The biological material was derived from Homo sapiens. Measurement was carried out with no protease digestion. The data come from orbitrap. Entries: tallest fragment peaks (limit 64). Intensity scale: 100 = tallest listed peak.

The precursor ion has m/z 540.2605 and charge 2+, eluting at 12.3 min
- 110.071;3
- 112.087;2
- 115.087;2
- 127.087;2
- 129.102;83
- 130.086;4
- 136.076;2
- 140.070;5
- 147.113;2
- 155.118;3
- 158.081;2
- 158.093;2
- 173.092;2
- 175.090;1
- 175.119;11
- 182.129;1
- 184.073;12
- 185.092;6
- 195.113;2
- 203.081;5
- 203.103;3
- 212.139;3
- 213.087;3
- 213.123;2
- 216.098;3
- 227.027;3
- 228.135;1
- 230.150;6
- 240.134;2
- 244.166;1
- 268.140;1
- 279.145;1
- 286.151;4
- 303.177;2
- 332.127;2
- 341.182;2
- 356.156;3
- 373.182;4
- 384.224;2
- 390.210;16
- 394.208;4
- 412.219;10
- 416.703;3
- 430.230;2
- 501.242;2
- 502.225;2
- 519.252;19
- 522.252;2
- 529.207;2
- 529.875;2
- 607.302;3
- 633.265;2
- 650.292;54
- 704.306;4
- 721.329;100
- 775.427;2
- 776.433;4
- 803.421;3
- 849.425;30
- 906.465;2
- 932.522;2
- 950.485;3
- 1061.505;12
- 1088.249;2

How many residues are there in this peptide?
It contains 9 residues.

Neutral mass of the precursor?
Subtract 1.00728 from the m/z and multiply the result by 2: 1078.506 Da.

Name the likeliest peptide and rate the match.
ETKAMESQR
Reliability: 0.99

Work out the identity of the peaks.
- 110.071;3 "?"
- 112.087;2 "imm(R-NH3)"
- 115.087;2 "?"
- 127.087;2 "?"
- 129.102;83 "?"
- 130.086;4 "?"
- 136.076;2 "?"
- 140.070;5 "?"
- 147.113;2 "?"
- 155.118;3 "?"
- 158.081;2 "?"
- 158.093;2 "y1-NH3"
- 173.092;2 "?"
- 175.090;1 "?"
- 175.119;11 "y1"
- 182.129;1 "?"
- 184.073;12 "?"
- 185.092;6 "?"
- 195.113;2 "?"
- 203.081;5 "?"
- 203.103;3 "a2"
- 212.139;3 "int. TK-H2O"
- 213.087;3 "b2-H2O"
- 213.123;2 "?"
- 216.098;3 "int. SQ"
- 227.027;3 "?"
- 228.135;1 "?"
- 230.150;6 "int. TK"
- 240.134;2 "?"
- 244.166;1 "?"
- 268.140;1 "?"
- 279.145;1 "?"
- 286.151;4 "y2-NH3"
- 303.177;2 "y2"
- 332.127;2 "int. AME"
- 341.182;2 "b3-H2O"
- 356.156;3 "?"
- 373.182;4 "y3-NH3"
- 384.224;2 "?"
- 390.210;16 "y3"
- 394.208;4 "?"
- 412.219;10 "b4-H2O"
- 416.703;3 "y7-NH3++"
- 430.230;2 "b4"
- 501.242;2 "y4-H2O"
- 502.225;2 "y4-NH3"
- 519.252;19 "y4"
- 522.252;2 "?"
- 529.207;2 "?"
- 529.875;2 "?"
- 607.302;3 "?"
- 633.265;2 "y5-NH3"
- 650.292;54 "y5"
- 704.306;4 "y6-NH3"
- 721.329;100 "y6"
- 775.427;2 "?"
- 776.433;4 "?"
- 803.421;3 "?"
- 849.425;30 "y7"
- 906.465;2 "?"
- 932.522;2 "?"
- 950.485;3 "?"
- 1061.505;12 "?"
- 1088.249;2 "?"

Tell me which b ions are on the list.
b4.

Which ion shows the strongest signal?
m/z 721.329 is assigned as y6, that is, the last 6 residues (AMESQR), charge 1+.

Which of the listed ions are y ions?
y1, y2, y3, y4, y5, y6 and y7.

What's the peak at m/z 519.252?
Peak at m/z 519.252, assigned y4: the last 4 residues (ESQR), charge 1+.